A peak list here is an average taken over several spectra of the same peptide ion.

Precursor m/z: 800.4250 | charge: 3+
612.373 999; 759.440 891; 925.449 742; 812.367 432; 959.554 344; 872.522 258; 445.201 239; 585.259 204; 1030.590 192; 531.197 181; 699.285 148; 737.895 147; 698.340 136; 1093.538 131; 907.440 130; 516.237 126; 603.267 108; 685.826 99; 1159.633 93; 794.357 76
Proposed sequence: TGEQDPALLPAFEASLFPVLQR
Confidence: confident
Modified residues: none; Calculated mass: 2398.2533 Da; Bonds covered: 11 of 21; Order not fixed by the main ion series: T1-D5, P6-A7, P10-A11, P18-R22
Fragment matches:
y5: 612.373
y6: 759.440
b9: 925.449
b8: 812.367
y8: 959.554
y7: 872.522
PAFE internal: 445.201
y9: 1030.590
b5: 531.197
b7: 699.285
y13^2: 737.895
b11: 1093.538
b9-H2O: 907.440
PAFEA internal: 516.237
PAFEAS internal: 603.267
y10: 1159.633
b8-H2O: 794.357

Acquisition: The sample was obtained from Zea mays. Peptides were fragmented with CID.